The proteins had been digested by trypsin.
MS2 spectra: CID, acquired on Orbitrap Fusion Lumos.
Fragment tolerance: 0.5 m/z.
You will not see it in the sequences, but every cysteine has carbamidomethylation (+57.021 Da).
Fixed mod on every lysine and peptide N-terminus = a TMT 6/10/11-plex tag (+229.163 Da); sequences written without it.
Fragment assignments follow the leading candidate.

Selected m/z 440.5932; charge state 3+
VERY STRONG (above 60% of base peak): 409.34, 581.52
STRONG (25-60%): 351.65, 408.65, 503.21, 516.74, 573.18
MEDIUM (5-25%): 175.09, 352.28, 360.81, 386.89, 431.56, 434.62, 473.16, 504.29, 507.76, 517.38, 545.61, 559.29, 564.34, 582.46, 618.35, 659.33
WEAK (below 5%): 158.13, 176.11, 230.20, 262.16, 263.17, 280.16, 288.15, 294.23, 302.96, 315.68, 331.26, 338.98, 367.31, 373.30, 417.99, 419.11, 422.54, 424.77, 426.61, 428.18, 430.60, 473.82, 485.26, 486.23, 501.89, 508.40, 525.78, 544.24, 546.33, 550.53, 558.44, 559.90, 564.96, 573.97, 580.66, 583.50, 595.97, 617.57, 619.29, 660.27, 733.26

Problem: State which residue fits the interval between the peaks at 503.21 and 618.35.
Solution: The separation is 115.14, consistent with aspartate (D) at residue mass 115.03.

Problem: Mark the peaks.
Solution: 175.09: y_1 +R, 503.21: y_4 +QSI, 618.35: y_5 +D, 351.65: b_2^2+ +KD, 409.34: b_3^2+ +D, 516.74: b_5^2+ +QS, 573.18: b_6^2+ +I, 507.76: b_5-H2O^2+, 564.34: b_6-H2O^2+, 559.29: a_1, 434.62: precursor-H2O^3+, 504.29: y_4 isotope, 619.29: y_5 isotope

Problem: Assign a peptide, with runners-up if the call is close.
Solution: KDDQSIR (high)

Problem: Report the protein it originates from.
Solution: Myosin light chain kinase, smooth muscle (Mylk, D3ZFU9), residues 1887 to 1893; the same sequence is also encoded elsewhere (other genes: 1).

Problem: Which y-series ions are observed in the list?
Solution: y1, y4 and y5.

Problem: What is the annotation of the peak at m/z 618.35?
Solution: For m/z 618.35, the assignment is y_5: the last 5 residues (DQSIR), charge 1+.

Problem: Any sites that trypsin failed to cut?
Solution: After K1; 1 in total.